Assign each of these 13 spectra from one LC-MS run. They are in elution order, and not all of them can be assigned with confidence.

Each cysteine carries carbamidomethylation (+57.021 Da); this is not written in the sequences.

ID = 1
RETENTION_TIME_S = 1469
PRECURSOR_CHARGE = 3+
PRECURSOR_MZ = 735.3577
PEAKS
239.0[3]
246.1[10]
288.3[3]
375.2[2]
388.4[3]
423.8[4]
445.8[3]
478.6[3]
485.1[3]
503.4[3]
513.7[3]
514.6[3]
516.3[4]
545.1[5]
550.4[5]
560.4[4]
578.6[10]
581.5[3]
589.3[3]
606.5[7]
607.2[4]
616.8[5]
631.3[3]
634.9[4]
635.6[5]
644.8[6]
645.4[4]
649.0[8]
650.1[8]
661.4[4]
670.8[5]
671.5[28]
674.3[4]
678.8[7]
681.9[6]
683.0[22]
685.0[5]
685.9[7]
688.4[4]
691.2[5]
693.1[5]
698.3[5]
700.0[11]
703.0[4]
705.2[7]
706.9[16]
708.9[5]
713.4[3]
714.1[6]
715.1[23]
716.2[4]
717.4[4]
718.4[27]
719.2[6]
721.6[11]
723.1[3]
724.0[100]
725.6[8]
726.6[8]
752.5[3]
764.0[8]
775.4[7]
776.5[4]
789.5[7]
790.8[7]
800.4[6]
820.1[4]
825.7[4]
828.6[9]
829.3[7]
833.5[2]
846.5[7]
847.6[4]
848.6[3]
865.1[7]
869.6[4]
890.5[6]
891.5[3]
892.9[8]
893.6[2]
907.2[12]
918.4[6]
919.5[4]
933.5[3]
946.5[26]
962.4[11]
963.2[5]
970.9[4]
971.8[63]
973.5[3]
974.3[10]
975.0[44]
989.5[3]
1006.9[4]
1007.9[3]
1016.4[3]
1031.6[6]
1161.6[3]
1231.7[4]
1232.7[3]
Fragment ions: no ion series assigned
Hits: not identified

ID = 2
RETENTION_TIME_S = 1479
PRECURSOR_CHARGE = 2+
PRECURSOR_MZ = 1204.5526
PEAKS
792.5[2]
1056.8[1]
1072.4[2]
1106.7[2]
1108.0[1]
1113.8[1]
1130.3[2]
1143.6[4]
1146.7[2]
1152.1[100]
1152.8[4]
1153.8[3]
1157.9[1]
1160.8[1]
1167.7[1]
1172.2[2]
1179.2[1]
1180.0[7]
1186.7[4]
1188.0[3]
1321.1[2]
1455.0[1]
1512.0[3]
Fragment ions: no ion series assigned
Hits: no peptide assigned

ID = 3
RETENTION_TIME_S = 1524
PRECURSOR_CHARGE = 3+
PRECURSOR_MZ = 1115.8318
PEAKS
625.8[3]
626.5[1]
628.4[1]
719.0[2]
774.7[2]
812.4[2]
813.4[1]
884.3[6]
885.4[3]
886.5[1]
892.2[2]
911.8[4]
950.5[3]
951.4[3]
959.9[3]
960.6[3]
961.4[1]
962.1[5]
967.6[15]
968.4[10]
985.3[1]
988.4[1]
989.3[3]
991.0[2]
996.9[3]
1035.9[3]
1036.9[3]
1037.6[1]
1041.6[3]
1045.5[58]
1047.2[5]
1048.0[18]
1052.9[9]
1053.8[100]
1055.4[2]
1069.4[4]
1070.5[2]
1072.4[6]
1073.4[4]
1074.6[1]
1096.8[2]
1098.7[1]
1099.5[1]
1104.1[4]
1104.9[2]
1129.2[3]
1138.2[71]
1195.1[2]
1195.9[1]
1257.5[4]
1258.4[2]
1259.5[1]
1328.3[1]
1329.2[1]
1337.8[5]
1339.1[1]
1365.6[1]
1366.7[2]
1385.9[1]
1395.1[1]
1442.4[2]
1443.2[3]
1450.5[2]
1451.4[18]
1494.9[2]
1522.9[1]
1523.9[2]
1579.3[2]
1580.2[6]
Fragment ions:
ion	m/z
y13++	625.8
y15++	719.0
y10	950.5
y31+++ or y20++	967.6
b12	1072.4
b12 13C	1073.4
b14	1257.5
b14 13C	1258.4
y34++	1579.3
Hits:
#1 GMP[Oxidation]GSP[Oxidation]GGP[Oxidation]GNDGKPGP[Oxidation]P[Oxidation]GSQGESGRPGP[Oxidation]P[Oxidation]GPSGPR (15%)
#2 GM[Oxidation]PGSP[Oxidation]GGP[Oxidation]GNDGKP[Oxidation]GPP[Oxidation]GSQGESGRPGP[Oxidation]P[Oxidation]GPSGPR (10%)
#3 GM[Oxidation]PGSP[Oxidation]GGP[Oxidation]GNDGKPGP[Oxidation]P[Oxidation]GSQGESGRP[Oxidation]GPP[Oxidation]GPSGPR (5%)
Same sequence; the site is what is uncertain.

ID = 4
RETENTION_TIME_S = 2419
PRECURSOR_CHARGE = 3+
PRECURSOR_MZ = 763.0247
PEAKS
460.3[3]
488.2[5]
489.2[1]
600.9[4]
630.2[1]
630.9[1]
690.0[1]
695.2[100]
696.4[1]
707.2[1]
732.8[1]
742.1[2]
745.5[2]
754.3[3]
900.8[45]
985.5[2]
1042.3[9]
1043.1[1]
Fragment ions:
ion	m/z
a5	460.3
b5	488.2
b5 13C	489.2
y19+++	600.9
y14++ or y22+++	695.2
y19++	900.8
y21++	985.5
y22++	1042.3
Hits:
#1 GFP[Oxidation]GLP[Oxidation]GPSGEP[Oxidation]GKQGPSGSSGER (30%)
#2 GFP[Oxidation]GLP[Oxidation]GPSGEPGKQGP[Oxidation]SGSSGER (5%)
Same sequence; the site is what is uncertain.

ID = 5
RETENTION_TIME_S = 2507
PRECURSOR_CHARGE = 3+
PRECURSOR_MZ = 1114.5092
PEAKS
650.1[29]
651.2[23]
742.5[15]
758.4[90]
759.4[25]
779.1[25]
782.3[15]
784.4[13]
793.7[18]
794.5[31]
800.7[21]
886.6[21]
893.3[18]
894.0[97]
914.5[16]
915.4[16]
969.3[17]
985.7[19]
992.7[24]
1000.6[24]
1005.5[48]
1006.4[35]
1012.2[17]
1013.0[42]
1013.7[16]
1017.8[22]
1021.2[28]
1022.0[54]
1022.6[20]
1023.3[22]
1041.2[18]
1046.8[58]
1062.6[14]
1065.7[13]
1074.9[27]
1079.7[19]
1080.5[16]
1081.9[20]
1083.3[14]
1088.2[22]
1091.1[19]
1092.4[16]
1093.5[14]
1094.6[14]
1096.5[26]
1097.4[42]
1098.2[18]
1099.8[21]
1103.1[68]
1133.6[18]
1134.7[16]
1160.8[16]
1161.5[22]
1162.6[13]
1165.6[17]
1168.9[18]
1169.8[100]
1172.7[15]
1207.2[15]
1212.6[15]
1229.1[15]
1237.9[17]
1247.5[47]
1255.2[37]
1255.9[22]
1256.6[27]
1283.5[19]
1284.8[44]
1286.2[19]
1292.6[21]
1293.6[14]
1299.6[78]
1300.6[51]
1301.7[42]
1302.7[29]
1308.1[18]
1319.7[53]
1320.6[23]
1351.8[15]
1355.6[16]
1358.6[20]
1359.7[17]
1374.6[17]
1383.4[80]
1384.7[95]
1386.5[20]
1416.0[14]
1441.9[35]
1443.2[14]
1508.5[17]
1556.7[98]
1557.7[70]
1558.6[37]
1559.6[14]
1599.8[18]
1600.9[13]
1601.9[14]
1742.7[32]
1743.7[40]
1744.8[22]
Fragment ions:
ion	m/z
y7	758.4
y7 13C	759.4
y9	886.6
y20++	992.7
y10	1000.6
b11	1005.5
b11 13C	1006.4
y21++	1021.2
b23++	1022.0
y34+++	1046.8
b13 or y24++	1133.6
b14-H2O	1212.6
y27++	1255.2
b29++	1292.6
y13	1299.6
y13 13C	1300.6
y30++	1383.4
y14	1386.5
b32++	1441.9
y16	1556.7
y16 13C	1557.7
b18	1599.8
b18 13C	1600.9
y18	1742.7
y18 13C	1743.7
Hits:
#1 GFSGLDGAKGDAGPAGP[Oxidation]KGEP[Oxidation]GSP[Oxidation]GENGAP[Oxidation]GQMGPR (25%)
#2 GFSGLDGAKGDAGP[Oxidation]AGPKGEP[Oxidation]GSP[Oxidation]GENGAP[Oxidation]GQMGPR (10%)
Same sequence; the site is what is uncertain.

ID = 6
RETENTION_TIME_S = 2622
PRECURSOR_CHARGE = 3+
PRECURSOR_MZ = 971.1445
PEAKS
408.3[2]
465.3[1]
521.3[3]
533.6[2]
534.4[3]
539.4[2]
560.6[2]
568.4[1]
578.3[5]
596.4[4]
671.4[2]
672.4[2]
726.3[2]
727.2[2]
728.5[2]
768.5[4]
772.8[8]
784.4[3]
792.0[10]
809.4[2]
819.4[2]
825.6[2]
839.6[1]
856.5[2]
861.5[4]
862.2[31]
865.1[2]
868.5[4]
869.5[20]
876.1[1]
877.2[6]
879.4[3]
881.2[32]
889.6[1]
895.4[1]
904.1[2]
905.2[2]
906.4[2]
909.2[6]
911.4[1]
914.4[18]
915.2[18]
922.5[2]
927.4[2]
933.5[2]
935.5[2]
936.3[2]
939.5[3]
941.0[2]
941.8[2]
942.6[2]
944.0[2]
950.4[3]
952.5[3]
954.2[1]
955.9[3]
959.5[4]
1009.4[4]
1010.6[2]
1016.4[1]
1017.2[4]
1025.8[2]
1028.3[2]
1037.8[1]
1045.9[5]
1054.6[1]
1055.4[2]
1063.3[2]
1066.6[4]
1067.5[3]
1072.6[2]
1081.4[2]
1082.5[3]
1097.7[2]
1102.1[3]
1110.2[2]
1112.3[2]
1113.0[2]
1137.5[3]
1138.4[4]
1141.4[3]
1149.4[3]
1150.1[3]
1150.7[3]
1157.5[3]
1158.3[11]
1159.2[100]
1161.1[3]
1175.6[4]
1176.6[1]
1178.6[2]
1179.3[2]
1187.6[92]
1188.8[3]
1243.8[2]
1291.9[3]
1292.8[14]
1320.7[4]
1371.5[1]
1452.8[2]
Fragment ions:
ion	m/z
b6-H2O	521.3
b6	539.4
b7	596.4
y8	768.5
y27+++	792.0
b10-H2O	861.5
y29+++	862.2
y30+++	881.2
b21-H2O++ or y31+++	914.4
y11	1009.4
y11 13C	1010.6
y23++	1017.2
y12	1066.6
y12 13C	1067.5
y25++	1102.1
y13	1137.5
y26++	1158.3
b14	1175.6
b14 13C	1176.6
y28++	1243.8
y30++	1320.7
Hits:
#1 GLTGPIGP[Oxidation]P[Oxidation]GPAGAP[Oxidation]GDKGEAGPSGPP[Oxidation]GPTGAR (65%)

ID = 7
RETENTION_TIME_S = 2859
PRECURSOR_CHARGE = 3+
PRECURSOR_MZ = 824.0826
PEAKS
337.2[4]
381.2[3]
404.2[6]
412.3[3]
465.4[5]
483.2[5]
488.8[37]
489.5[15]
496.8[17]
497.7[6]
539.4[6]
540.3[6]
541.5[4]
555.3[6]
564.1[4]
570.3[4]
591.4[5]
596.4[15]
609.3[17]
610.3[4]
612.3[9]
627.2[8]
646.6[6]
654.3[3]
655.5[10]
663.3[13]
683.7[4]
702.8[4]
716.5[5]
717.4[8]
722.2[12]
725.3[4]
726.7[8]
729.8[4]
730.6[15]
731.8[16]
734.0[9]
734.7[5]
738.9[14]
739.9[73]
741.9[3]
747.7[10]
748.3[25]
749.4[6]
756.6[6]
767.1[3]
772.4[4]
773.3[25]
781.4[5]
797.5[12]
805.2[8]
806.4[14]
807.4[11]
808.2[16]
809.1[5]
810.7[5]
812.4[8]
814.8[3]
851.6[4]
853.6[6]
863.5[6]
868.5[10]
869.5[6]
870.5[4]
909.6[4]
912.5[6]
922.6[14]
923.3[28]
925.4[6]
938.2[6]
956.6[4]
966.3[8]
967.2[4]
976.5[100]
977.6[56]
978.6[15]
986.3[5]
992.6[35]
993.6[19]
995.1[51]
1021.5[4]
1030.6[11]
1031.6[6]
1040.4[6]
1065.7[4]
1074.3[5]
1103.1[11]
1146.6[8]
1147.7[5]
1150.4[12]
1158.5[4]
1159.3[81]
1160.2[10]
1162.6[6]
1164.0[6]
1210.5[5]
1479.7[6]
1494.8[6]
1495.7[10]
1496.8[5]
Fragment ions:
ion	m/z
b5	412.3
b6	483.2
y10++	488.8
y5	539.4
y6	596.4
b8-H2O	609.3
b8-H2O 13C	610.3
b8	627.2
b9-H2O	722.2
b17-H2O++	738.9
b17++	748.3
y16++	773.3
b10	797.5
y8	806.4
y9	863.5
y19++	922.6
b11	925.4
y20++ or b22++	966.3
y10	976.5
y10 13C	977.6
b12	1040.4
y12	1146.6
y12 13C	1147.7
b14	1210.5
b17	1494.8
Hits:
#1 GPP[Oxidation]GSAGSP[Oxidation]GKDGLNGLP[Oxidation]GPIGPP[Oxidation]GPR (60%)
#2 GP[Oxidation]PGSAGSP[Oxidation]GKDGLNGLP[Oxidation]GPIGPP[Oxidation]GPR (5%)
Same sequence; the site is what is uncertain.

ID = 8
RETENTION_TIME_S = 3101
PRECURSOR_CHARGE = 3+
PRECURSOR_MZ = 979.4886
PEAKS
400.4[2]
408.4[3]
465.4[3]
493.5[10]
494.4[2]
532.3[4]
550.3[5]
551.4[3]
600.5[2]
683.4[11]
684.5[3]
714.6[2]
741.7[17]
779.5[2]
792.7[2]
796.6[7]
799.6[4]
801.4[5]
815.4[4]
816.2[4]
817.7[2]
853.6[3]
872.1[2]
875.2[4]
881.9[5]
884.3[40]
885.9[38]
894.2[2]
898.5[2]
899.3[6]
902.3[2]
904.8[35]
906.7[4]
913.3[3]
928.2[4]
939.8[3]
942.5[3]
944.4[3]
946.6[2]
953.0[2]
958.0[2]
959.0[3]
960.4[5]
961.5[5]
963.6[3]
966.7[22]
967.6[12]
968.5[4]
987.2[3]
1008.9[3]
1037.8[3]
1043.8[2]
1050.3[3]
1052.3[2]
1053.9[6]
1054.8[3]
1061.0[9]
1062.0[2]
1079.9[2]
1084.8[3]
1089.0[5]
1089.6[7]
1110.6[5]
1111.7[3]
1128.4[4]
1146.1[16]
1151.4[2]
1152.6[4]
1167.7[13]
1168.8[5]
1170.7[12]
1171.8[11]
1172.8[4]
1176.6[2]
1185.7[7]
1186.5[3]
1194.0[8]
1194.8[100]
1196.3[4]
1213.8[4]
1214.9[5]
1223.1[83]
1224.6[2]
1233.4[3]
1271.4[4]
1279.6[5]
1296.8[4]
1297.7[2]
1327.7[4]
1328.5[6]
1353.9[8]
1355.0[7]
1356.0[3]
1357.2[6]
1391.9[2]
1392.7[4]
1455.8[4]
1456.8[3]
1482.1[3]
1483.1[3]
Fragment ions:
ion	m/z
y4	400.4
b6	493.5
b6 13C	494.4
y7	683.4
y7 13C	684.5
y16++	741.7
y8	796.6
y9	853.6
y19++	884.3
b20++ or y29+++	885.9
y30+++	904.8
y10	966.7
y23++	1061.0
y13	1167.7
y13 13C	1168.8
b14	1170.7
b14 13C	1171.8
y14	1296.8
y14 13C	1297.7
y15	1353.9
y15 13C	1355.0
y31++	1391.9
b17	1455.8
b17 13C	1456.8
Hits:
#1 GPAGPIGPP[Oxidation]GPAGQP[Oxidation]GDKGEGGSP[Oxidation]GLP[Oxidation]GIAGPR (65%)

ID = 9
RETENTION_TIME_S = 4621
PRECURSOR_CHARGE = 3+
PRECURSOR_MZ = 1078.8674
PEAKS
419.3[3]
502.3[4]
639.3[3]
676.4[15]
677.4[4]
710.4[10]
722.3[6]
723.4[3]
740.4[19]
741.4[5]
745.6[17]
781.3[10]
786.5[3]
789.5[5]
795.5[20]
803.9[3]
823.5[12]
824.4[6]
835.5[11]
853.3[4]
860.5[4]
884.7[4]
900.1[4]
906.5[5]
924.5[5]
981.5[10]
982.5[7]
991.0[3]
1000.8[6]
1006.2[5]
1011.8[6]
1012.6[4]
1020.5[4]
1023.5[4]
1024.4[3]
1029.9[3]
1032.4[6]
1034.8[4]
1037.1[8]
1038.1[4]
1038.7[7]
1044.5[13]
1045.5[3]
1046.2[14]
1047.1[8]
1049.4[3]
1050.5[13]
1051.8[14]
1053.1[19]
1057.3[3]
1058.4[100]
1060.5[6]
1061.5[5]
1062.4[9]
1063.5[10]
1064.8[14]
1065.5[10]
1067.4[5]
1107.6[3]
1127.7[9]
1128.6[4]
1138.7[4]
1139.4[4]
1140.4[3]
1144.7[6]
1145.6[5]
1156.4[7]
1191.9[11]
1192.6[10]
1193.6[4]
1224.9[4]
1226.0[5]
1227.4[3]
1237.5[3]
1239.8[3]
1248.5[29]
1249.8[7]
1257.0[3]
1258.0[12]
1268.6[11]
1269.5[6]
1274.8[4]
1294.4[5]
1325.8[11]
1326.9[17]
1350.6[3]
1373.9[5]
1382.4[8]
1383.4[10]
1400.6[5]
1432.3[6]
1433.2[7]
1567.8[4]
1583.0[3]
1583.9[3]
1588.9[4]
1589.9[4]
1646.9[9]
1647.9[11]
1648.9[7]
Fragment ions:
ion	m/z
y6	740.4
y6 13C	741.4
b15++	745.6
y7-H2O	835.5
y7	853.3
b18++	900.1
y8-H2O	906.5
y8	924.5
b10 or b19++	981.5
b20-H2O++	1037.1
b20++	1046.2
b21-H2O++	1065.5
y20++	1127.7
y10	1144.7
y10 13C	1145.6
b23++	1191.9
b24++	1248.5
y23++	1268.6
y24++	1325.8
y25++	1382.4
b16	1588.9
b16 13C	1589.9
y14	1646.9
y14 13C	1647.9
Hits:
#1 TTGIVLDSGDGVTHNVPIYEGYALPHAIM[Oxidation]R, carrying a sodium ion in place of a proton (+21.982 Da) at an undetermined site (50%)
#2 TTGIVLDSGDGVTHNVPIYEGYALP[Oxidation]HAIMR with a sodium ion in place of a proton (+21.982 Da) (unlocalised) (35%)
Same sequence; the site is what is uncertain.

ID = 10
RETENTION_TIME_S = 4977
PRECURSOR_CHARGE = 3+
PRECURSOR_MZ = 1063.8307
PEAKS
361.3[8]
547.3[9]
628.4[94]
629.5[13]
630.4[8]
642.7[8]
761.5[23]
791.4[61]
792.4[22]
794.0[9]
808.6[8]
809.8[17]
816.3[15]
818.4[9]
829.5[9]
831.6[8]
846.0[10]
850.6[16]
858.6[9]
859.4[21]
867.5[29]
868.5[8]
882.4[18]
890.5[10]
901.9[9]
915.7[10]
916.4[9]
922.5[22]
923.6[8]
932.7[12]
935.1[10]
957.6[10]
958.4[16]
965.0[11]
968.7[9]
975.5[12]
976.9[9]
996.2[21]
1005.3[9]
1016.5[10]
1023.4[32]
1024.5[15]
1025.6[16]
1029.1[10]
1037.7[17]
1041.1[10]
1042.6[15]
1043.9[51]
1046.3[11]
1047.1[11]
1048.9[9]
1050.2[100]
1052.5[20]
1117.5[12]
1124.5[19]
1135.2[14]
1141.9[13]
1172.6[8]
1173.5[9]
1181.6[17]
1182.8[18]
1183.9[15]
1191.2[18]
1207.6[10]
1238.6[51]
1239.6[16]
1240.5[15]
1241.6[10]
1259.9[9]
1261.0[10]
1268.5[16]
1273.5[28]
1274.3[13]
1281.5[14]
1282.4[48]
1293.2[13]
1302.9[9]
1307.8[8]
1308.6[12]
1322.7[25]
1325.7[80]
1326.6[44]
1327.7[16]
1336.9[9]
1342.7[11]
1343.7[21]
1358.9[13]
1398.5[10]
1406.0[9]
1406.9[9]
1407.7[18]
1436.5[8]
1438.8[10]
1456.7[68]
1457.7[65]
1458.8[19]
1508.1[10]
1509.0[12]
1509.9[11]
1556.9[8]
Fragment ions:
ion	m/z
y6	628.4
y6 13C	629.5
y7	791.4
y7 13C	792.4
b14-H2O++ or y23+++	858.6
b14++	867.5
y8	922.5
y8 13C	923.6
b17-H2O++	996.2
y9	1023.4
y9 13C	1024.5
y10	1124.5
b9	1172.6
y11	1181.6
b21-H2O++	1191.2
y12	1238.6
y12 13C	1239.6
b22++	1281.5
y13-NH3	1308.6
y13	1325.7
y13 13C	1326.6
y24++	1343.7
b24++	1358.9
y14	1456.7
b27++	1508.1
Hits:
#1 CDIDIRK[Carbamyl]DLYANNVMSGGTTMYPGIADR (65%)

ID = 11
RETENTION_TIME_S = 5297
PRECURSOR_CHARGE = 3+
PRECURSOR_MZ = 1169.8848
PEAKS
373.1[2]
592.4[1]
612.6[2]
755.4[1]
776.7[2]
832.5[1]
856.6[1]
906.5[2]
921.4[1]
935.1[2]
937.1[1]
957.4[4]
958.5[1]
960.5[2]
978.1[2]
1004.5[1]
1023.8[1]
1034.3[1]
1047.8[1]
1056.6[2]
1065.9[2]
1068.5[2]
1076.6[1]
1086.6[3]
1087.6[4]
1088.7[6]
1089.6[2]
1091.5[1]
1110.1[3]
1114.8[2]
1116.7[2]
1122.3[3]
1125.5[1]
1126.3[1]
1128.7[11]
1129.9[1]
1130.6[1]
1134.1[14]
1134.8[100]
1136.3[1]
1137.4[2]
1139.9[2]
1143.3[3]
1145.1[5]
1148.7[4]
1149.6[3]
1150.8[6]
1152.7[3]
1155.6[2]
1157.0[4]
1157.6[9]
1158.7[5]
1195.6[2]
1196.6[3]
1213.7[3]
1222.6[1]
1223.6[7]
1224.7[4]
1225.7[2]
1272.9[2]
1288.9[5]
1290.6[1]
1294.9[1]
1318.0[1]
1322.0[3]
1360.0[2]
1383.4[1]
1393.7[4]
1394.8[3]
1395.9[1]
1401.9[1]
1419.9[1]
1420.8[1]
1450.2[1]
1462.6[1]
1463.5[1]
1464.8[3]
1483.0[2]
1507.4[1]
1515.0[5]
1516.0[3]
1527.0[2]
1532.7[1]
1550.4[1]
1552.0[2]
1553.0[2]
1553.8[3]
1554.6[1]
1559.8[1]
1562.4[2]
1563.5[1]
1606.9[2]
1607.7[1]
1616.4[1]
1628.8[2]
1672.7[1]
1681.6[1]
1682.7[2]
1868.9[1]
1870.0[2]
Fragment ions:
ion	m/z
y10++	612.6
y8	957.4
y8 13C	958.5
b20-H2O++	1134.1
b20++	1143.3
y21++	1157.0
b9	1195.6
y10	1223.6
y10 13C	1224.7
y12	1393.7
y12 13C	1394.8
y13	1464.8
y14	1552.0
y14 13C	1553.0
b28-H2O++	1606.9
Hits:
#1 FRCP[Oxidation]ETLFQPSFIGMESAGIHETTYNSIMK (65%)

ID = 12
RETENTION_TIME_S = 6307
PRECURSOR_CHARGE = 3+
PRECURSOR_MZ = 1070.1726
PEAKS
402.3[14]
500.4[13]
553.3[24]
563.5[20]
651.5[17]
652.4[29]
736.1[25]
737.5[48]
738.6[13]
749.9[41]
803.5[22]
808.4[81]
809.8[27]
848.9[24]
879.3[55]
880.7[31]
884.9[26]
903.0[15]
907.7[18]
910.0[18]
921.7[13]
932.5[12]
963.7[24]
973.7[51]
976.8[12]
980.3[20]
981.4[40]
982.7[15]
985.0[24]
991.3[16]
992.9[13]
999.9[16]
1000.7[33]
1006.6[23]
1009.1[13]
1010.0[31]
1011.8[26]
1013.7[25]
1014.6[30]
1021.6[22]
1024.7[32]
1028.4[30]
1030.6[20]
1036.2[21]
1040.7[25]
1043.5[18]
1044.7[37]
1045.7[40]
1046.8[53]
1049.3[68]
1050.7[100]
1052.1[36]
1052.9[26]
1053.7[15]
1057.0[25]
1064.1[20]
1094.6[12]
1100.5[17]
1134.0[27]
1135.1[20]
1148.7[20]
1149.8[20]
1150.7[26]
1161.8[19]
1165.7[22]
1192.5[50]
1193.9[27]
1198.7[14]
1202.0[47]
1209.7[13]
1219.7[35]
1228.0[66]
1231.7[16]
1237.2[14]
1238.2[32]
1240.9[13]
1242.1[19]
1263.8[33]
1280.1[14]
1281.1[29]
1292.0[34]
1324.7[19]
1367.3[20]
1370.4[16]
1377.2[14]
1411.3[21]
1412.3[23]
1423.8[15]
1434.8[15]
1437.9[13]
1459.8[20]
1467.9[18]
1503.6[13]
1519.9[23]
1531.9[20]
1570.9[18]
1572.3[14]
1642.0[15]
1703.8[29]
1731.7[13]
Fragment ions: no ion series assigned
Hits: not identified

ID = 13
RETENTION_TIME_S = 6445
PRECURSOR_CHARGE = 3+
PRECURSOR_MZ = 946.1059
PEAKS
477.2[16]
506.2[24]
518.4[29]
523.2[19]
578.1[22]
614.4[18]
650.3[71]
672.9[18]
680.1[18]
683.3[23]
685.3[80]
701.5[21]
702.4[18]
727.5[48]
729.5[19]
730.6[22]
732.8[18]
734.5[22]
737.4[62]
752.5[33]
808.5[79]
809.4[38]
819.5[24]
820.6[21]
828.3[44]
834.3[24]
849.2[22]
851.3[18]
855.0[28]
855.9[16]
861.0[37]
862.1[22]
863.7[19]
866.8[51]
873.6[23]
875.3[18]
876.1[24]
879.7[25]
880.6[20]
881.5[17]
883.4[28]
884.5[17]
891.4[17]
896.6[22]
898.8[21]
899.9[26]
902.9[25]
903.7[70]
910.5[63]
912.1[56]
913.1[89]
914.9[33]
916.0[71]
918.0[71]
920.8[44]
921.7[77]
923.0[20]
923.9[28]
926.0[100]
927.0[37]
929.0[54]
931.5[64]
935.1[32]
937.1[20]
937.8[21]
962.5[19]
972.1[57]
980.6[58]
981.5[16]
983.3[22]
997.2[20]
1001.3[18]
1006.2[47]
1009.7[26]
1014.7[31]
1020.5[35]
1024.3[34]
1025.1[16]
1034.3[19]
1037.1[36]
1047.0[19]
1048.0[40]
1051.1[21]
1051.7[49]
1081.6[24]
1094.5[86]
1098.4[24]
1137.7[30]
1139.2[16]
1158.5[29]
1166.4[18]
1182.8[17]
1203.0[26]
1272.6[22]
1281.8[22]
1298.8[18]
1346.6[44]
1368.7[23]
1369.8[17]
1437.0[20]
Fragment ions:
ion	m/z
y6	650.3
y7 or b5	737.4
y8	808.5
y8 13C	809.4
b13++	828.3
y9	879.7
b15++	929.0
y10-H2O	962.5
y10	980.6
y10 13C	981.5
y19++	1001.3
b8	1020.5
y11	1051.7
b19++	1094.5
b20++	1137.7
y12	1182.8
Hits:
#1 [Carbamyl]-EKLCYVALDFENEMATAASSSSLEK (25%)
#2 EK[Carbamyl]LCYVALDFENEMATAASSSSLEK (10%)
Same sequence; the site is what is uncertain.

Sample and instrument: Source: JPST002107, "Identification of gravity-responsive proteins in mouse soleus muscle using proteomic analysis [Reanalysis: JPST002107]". Sample: Mus musculus. Experimental condition: strain: C57BL/6J; material: soleus muscle; treatment: hypergravity. Digested with trypsin. MS instrument: LTQ Orbitrap Elite. Fragment masses are of low resolution, good to about 0.5 m/z.